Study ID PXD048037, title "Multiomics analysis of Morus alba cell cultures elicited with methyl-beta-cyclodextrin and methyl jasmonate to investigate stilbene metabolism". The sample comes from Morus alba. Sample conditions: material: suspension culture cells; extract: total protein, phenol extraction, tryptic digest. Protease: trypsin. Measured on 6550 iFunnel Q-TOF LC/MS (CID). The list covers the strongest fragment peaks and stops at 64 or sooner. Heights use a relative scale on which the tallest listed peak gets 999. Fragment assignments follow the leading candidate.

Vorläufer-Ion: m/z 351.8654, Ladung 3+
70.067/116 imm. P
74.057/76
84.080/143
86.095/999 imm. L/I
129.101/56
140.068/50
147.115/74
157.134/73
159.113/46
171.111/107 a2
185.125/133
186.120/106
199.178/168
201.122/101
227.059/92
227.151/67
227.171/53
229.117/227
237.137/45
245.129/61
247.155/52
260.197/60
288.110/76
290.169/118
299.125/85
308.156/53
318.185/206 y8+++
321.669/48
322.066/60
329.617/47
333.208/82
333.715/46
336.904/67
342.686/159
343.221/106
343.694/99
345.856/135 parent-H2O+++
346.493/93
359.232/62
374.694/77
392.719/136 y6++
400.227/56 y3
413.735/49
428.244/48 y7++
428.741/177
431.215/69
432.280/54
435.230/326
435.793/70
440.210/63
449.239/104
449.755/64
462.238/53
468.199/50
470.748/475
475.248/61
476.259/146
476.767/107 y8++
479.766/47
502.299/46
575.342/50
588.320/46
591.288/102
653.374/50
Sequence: TPAIDRPQR (20%) / IASEGLK(carb)HR (15%)
The evidence is split between these peptides.
Precursor neutral mass: 1052.574 Da